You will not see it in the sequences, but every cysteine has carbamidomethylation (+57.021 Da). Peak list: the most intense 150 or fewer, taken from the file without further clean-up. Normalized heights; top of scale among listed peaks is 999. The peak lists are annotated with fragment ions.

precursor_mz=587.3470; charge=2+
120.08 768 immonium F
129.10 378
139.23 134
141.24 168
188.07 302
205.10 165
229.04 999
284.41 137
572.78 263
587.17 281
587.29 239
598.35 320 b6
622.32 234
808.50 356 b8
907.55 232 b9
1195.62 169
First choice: KADIAVPLVFT
Match confidence: high, 90%
Other possibilities: none
Chemical formula: C56H92N12O15
Calculated mass: 1172.6805 Da
Mass error: -0.9 ppm
Share of listed intensity explained: 33%
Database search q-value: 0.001
Protein match: Microtubule-associated protein 6 (MAP6, Q96JE9)
Taxon: Homo sapiens

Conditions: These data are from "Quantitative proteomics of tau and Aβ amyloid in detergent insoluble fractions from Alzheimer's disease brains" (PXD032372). This sample is of Homo sapiens origin. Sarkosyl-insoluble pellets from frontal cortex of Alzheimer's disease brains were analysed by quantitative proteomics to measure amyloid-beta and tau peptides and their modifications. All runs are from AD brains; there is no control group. Conditions of this sample: material: frontal cortex; clinical group: Alzheimer's disease. Digestion: Lys-N. MS2 spectra: HCD, acquired on Orbitrap Eclipse.